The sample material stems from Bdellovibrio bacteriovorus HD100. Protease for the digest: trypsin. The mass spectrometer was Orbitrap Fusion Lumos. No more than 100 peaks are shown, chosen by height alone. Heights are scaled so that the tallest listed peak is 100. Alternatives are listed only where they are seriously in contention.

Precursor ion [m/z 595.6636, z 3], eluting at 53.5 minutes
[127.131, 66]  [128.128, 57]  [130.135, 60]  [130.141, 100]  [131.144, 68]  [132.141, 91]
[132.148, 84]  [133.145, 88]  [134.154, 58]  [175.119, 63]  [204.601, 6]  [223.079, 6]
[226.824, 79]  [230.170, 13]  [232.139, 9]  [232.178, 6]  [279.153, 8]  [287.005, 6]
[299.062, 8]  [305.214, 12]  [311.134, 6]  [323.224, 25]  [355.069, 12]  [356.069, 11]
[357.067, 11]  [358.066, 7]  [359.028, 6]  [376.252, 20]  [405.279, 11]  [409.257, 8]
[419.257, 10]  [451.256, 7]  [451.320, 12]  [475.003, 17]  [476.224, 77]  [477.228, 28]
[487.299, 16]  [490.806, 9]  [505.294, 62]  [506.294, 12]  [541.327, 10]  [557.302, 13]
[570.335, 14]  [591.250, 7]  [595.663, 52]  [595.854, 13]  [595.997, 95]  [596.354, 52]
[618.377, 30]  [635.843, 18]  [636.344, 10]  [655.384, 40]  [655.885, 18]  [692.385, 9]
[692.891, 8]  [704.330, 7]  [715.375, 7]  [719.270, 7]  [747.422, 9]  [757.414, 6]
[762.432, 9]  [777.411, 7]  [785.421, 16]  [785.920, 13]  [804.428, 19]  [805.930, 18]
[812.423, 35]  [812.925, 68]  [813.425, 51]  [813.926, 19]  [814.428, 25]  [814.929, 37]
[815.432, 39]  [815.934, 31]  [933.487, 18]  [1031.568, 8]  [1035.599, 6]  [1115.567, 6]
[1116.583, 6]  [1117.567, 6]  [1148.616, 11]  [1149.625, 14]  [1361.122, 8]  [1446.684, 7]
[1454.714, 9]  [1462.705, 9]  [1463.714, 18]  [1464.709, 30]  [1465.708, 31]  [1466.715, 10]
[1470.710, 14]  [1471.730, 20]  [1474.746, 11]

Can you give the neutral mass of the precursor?
The calculation (m/z − 1.00728) × 3 returns 1783.969 Da.

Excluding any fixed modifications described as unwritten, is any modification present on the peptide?
Yep: a TMTpro tag on the N-terminus and a TMTpro tag on K2.

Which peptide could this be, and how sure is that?
[TMTpro]-NK[TMTpro]ETLDWDR - 0.85; [TMTpro]-NK[TMTpro]ETIDWDR - 0.10

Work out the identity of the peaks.
reporter ion 127.131, reporter ion 128.128, reporter ion 130.135, reporter ion 130.141, reporter ion 131.144, reporter ion 132.141, reporter ion 132.148, reporter ion 133.145, reporter ion 134.154, y1 175.119, cleaved tag 305.214, b1 419.257, y3 476.224, y3 13C 477.228, b3++ 490.806, b4++ 541.327, y4 591.250, parent+++ 595.663, parent+++ 13C 595.997, b6++ 655.384, b6++ 13C 655.885, y5 704.330, b8++ 805.930

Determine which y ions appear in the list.
y1, y3, y4 and y5.

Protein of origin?
Type 2 DNA topoisomerase 6 subunit B (top6B, Q6MJB6), residues 159 to 167.